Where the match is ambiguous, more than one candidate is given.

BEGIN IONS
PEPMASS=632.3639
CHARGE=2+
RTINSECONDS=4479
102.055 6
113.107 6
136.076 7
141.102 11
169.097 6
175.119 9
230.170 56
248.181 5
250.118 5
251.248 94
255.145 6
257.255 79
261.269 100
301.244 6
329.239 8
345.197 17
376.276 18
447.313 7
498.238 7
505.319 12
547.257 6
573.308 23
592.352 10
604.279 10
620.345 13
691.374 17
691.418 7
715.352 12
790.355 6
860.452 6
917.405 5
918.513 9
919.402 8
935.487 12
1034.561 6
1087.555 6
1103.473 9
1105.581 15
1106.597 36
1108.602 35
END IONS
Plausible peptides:
#1 (tmt)-VEDVSEK(tmt) (90%)
Formula: C49[13C]8H96N10[15N]2O19
Calculated monoisotopic mass: 1262.7124 Da
Precursor error: +0.7 ppm
Backbone bonds with an ion: 5 of 6
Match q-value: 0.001
Observed mass: 1262.713 Da
Residues whose order the peaks leave open: E2-D3
Peak labels: imm(E) at 102.055, tag ion at 230.170, a1 at 301.244, b1 at 329.239, y1 at 376.276, y2 at 505.319, b3 at 573.308, y3 at 592.352, y4 at 691.418, y6 at 935.487

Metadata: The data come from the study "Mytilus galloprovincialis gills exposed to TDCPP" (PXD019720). Organism of origin: Mytilus galloprovincialis. The peptides come from proteins digested with trypsin. MS used: LTQ Orbitrap Elite.